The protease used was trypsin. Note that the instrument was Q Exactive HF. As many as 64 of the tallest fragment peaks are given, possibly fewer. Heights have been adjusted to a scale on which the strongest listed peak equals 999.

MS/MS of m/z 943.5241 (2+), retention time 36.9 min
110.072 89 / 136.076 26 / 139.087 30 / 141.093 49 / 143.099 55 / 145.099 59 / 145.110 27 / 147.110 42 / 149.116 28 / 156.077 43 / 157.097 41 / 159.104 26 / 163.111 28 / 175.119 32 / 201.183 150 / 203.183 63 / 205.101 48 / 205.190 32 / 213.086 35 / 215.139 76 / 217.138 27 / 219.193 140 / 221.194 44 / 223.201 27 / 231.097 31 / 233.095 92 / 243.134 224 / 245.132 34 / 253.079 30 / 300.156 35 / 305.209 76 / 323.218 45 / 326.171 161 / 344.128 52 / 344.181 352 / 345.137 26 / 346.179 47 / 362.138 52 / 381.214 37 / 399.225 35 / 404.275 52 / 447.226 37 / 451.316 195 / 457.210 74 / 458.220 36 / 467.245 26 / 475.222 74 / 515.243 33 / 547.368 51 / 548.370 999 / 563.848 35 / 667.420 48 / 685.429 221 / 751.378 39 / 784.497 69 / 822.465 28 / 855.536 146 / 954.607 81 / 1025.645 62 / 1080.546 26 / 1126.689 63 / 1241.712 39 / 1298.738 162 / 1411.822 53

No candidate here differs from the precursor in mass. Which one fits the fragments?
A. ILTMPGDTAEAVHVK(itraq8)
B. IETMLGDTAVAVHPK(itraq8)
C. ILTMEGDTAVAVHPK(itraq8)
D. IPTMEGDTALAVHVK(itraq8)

Result: B, IETMLGDTAVAVHPK(itraq8). Matched b and y ions: 1 for A, 16 for B, 11 for C and 1 for D.

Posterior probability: 0.99
Ions assigned: imm. H 110.072 | internal TM-CO 205.101 | internal ET-H2O 213.086 | a2 215.139 | internal ML-CO 217.138 | internal ET 231.097 | internal TM 233.095 | b2 243.134 | internal ML 245.132 | b3-H2O 326.171 | internal ETM-H2O 344.128 | b3 344.181 | internal TML 346.179 | internal ETM 362.138 | a4 447.226 | y1 451.316 | b4-H2O 457.210 | b4 475.222 | y2 548.370 | y8++ 563.848 | y3-H2O 667.420 | y3 685.429 | y4 784.497 | y13++ 822.465 | y5 855.536 | y6 954.607 | y7 1025.645 | y8 1126.689 | y9 1241.712 | y10 1298.738 | y11 1411.822